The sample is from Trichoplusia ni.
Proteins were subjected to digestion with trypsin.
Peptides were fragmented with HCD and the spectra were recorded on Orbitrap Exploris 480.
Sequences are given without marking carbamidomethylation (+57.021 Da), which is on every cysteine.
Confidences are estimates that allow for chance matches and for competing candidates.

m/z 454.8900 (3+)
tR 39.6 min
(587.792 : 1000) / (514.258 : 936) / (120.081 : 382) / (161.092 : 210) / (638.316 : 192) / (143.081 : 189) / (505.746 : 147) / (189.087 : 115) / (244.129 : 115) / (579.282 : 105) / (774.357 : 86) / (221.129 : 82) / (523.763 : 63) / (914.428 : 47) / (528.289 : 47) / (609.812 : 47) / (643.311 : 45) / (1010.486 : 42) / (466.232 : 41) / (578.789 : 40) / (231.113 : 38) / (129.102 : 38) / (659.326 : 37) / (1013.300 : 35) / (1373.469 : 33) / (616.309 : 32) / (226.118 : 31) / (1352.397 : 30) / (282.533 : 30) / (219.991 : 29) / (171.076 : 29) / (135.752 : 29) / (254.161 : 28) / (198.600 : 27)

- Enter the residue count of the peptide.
  Residue count: 11.

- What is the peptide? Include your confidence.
  1) STFPRDMQRPQ (prob. 0.99)

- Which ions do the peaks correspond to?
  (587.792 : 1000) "y9^2" / (514.258 : 936) "y8^2" / (120.081 : 382) "imm F" / (161.092 : 210) "a2" / (638.316 : 192) "y10^2" / (143.081 : 189) "unknown" / (505.746 : 147) "y8-NH3^2" / (189.087 : 115) "b2" / (244.129 : 115) "y2" / (579.282 : 105) "y9-NH3^2" / (774.357 : 86) "y6" / (221.129 : 82) "unknown" / (523.763 : 63) "unknown" / (914.428 : 47) "unknown" / (528.289 : 47) "y4" / (609.812 : 47) "unknown" / (643.311 : 45) "unknown" / (1010.486 : 42) "y8-NH3" / (466.232 : 41) "unknown" / (578.789 : 40) "y9-H2O^2" / (231.113 : 38) "unknown" / (129.102 : 38) "unknown" / (659.326 : 37) "y5" / (1013.300 : 35) "unknown" / (1373.469 : 33) "unknown" / (616.309 : 32) "unknown" / (226.118 : 31) "y2-H2O" / (1352.397 : 30) "unknown" / (282.533 : 30) "unknown" / (219.991 : 29) "unknown" / (171.076 : 29) "b2-H2O" / (135.752 : 29) "unknown" / (254.161 : 28) "int(PR)" / (198.600 : 27) "unknown"

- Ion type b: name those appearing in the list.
  b2.

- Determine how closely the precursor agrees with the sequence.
  The calculated m/z equals 454.8909; accordingly, the error equals -2.1 ppm.

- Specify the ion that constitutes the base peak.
  The signal at m/z 587.792 is annotated y9^2: the last 9 residues (FPRDMQRPQ), charge 2+.

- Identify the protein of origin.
  40S ribosomal protein S26 (LOC113503792, A0A7E5WLS0), residues 135 to 145.